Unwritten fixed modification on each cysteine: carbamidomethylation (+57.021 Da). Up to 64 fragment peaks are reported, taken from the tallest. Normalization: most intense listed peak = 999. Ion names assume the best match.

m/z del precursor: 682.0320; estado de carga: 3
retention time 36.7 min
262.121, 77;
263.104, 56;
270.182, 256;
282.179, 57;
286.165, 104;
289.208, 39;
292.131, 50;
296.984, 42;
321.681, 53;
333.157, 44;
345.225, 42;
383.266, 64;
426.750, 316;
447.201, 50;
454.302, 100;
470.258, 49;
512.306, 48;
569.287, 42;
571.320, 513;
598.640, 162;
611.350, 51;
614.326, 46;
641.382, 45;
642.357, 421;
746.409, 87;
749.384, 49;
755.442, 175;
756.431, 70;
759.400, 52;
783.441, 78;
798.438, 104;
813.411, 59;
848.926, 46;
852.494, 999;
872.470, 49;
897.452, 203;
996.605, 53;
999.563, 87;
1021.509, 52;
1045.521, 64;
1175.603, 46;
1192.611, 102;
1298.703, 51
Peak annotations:
ion	m/z
y3 +LGR	345.225
y5 +PE	571.320
y5 2+	286.165
y6 +A	642.357
y6 2+	321.681
y7 +I	755.442
y8 +P	852.494
y8 2+	426.750
y9 +F	999.563
b3 +GLV	270.182
b4 +L	383.266
b5 +E	512.306
b7 +AY	746.409
b11	1045.521
b12 +F	1192.611
NF internal	262.121
AYG internal	292.131
Likeliest peptide: GLVLEAYGAGNFPIAPELGR (99%)
Modifications: none | Formula: C94H146N24O27 | Calculated monoisotopic mass: 2043.0789 Da | Precursor mass error: -2.3 ppm | Share of listed intensity explained: 67% | Cleavages seen: 10 of 19 | Taxon: Myxococcus xanthus

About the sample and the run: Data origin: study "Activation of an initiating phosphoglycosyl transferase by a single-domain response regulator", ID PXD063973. Sample from Myxococcus xanthus DK 1622. The study asks how the phosphorylated single-domain response regulator EpsW activates exopolysaccharide biosynthesis in Myxococcus xanthus. It compares whole-cell proteomes of an epsW deletion mutant and wild type, and uses MiniTurbo proximity labelling (mTurbo-EpsW versus an sfGFP-mTurbo control) in wild type, difE and difD difG mutant backgrounds to find EpsW interaction partners. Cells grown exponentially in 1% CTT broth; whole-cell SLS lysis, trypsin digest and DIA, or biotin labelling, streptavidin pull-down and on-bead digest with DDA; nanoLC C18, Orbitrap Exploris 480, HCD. The sample: strain: DK1622 background; material: cells. The digest was prepared with trypsin. Note that the data were acquired on Orbitrap Exploris 480 with HCD fragmentation.